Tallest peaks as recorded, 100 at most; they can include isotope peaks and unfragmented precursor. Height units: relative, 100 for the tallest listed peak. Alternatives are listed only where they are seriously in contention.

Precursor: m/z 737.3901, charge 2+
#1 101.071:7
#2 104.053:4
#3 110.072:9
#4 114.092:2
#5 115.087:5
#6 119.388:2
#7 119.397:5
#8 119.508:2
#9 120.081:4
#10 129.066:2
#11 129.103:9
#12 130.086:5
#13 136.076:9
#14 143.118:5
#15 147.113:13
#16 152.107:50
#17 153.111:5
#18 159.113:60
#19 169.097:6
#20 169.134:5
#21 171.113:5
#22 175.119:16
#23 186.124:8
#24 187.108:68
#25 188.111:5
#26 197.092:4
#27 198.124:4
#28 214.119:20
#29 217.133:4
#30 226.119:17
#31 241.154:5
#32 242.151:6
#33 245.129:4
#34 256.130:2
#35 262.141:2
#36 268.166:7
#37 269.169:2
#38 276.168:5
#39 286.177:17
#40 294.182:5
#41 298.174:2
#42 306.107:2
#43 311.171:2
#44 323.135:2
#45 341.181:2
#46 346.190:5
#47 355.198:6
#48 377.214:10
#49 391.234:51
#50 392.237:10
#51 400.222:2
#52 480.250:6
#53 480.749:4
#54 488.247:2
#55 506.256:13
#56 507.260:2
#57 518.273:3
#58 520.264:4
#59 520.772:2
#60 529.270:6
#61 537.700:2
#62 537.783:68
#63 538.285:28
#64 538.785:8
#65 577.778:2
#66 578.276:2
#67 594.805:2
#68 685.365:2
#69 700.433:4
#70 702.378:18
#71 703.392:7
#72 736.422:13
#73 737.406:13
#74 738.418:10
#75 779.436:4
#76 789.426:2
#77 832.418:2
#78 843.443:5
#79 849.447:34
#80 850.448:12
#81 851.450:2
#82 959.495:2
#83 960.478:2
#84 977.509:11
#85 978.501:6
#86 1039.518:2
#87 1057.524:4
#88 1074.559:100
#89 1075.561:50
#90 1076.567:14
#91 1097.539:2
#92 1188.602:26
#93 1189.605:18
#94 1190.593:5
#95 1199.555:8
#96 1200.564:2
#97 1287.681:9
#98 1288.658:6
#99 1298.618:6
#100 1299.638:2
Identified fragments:
y1: 175.119
y2: 276.168
y3: 377.214
y4: 506.256
y5: 702.378
y6: 849.447
y7: 977.509
y8: 1074.559
y8^2: 537.783
y9: 1188.602
y9^2: 594.805
y10: 1287.681
b2: 187.108
b3: 286.177
b4: 400.222
y4-H2O: 488.247
y6-NH3: 832.418
y7-H2O: 959.495
y7-NH3: 960.478
y8-NH3: 1057.524
y8-NH3^2: 529.270
b2-H2O: 169.097
b3-H2O: 268.166
b5-NH3: 480.250
a2: 159.113
internal VN-CO: 186.124
internal PQ-CO: 198.124
internal VN: 214.119
internal PQ: 226.119
internal VNP: 311.171
immonium Q: 101.071
immonium F: 120.081
b2+i: 188.111
b3-H2O+i: 269.169
y4+i: 507.260
y8^2+i: 538.285
y8^2+2i: 538.785
y6+i: 850.448
y6+2i: 851.450
y8+i: 1075.561
y8+2i: 1076.567
y9+i: 1189.605
Ranking:
  SVVNPQFK(+68.03)ETTR (confidence 0.99)
Mods: crotonylation on K8
Chemical formula: C65H104N18O21
Calculated mass: 1472.7623 Da
Precursor error: +2.2 ppm
Intensity explained: 65%
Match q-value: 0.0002
Taxon: Escherichia coli
Precursor neutral mass: 1472.766 Da
Order taken from the database: S1-V2

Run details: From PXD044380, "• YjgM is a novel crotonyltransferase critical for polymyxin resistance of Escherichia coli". The analysed material came from Escherichia coli. The protease used was trypsin. The fragmentation method was HCD, and the measurements were made on Q Exactive.